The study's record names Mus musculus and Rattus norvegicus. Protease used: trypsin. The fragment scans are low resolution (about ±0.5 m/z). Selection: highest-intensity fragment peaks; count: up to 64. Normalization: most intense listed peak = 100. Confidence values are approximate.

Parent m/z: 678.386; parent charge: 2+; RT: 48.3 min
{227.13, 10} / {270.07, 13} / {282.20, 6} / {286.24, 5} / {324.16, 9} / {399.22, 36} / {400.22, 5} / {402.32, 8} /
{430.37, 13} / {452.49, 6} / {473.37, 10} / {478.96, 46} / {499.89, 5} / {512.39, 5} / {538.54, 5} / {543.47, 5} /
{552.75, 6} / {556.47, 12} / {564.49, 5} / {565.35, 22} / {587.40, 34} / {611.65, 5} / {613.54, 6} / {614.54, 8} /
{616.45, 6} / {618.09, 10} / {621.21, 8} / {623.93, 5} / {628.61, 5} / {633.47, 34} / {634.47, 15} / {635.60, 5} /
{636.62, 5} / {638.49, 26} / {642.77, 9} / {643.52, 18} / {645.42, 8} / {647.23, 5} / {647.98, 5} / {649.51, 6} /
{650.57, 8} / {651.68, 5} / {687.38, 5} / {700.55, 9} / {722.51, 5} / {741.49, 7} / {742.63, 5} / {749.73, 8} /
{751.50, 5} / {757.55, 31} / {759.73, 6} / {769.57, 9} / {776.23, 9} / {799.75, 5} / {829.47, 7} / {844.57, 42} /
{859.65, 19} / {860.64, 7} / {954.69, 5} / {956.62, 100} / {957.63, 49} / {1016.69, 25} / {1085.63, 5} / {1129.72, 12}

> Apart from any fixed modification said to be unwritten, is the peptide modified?
Yes. On the peptide: carbamidomethylation on D4.

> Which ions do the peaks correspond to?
[(402.32, "y3 +QVR"), (473.37, "y4 +A"), (587.40, "y5 +N"), (700.55, "y6 +I"), (757.55, "y7 +G"), (844.57, "y8 +S"), (1016.69, "y9 +D[+57.0215]"), (1129.72, "y10 +L"), (565.35, "y10(2+)"), (227.13, "b2 +LL"), (512.39, "b4 +LD[+57.0215]"), (769.57, "b7 +SGI"), (954.69, "b9 +NA"), (556.47, "y10-H2O(2+)"), (638.49, "b6-H2O"), (751.50, "b7-H2O")]

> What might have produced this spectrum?
* LLLD[+57.0215]SGINAQVR - 0.90